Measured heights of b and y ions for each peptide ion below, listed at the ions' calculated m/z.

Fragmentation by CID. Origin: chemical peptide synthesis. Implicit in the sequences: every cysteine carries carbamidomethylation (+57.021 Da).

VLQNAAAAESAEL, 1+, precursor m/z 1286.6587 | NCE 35
picco 419.214: 2 <y4>
picco 455.261: 5 <b4>
picco 526.298: 17 <b5>
picco 548.256: 3 <y5>
picco 597.336: 38 <b6>
picco 619.293: 5 <y6>
picco 668.373: 88 <b7>
picco 690.330: 32 <y7>
picco 739.410: 143 <b8>
picco 761.368: 38 <y8>
picco 832.405: 19 <y9>
picco 868.452: 338 <b9>
picco 946.448: 21 <y10>
picco 955.484: 182 <b10>
picco 1026.521: 370 <b11>
picco 1074.506: 53 <y11>
picco 1155.564: 1000 <b12>
picco 1187.590: 3 <y12>

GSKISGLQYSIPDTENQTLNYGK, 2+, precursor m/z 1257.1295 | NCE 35
picco 367.198: 4 <y3>
picco 386.240: 7 <b4>
picco 473.272: 7 <b5>
picco 481.241: 19 <y4>
picco 530.293: 6 <b6>
picco 594.325: 12 <y5>
picco 643.377: 33 <b7>
picco 690.326: 2 <y12++>
picco 695.372: 25 <y6>
picco 771.436: 24 <b8>
picco 790.384: 13 <y14++>
picco 823.431: 12 <y7>
picco 934.499: 63 <b9>
picco 937.474: 51 <y8>
picco 960.471: 3 <b18++>
picco 992.487: 4 <y17++>
picco 1021.531: 60 <b10>
picco 1064.513: 5 <y19++>
picco 1066.516: 21 <y9>
picco 1074.034: 4 <b20++>
picco 1121.055: 2 <y20++>
picco 1134.615: 439 <b11>
picco 1155.566: 6 <b21++>
picco 1167.564: 158 <y10>
picco 1184.077: 7 <b22++>
picco 1185.103: 32 <y21++>
picco 1228.619: 7 <y22++>
picco 1231.668: 8 <b12>
picco 1282.591: 16 <y11>
picco 1346.695: 104 <b13>
picco 1379.644: 1000 <y12>
picco 1447.743: 8 <b14>
picco 1492.728: 92 <y13>
picco 1576.785: 27 <b15>
picco 1579.760: 134 <y14>
picco 1690.828: 14 <b16>
picco 1742.823: 96 <y15>
picco 1818.887: 18 <b17>
picco 1870.882: 33 <y16>
picco 1919.935: 12 <b18>
picco 1983.966: 10 <y17>

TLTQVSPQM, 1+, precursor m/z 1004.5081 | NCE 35
picco 316.187: 8 <b3>
picco 375.170: 943 <y3>
picco 444.245: 54 <b4>
picco 462.202: 1000 <y4>
picco 543.314: 239 <b5>
picco 561.270: 157 <y5>
picco 630.346: 914 <b6>
picco 689.329: 133 <y6>
picco 727.398: 53 <b7>
picco 790.376: 481 <y7>
picco 855.457: 392 <b8>
picco 903.460: 7 <y8>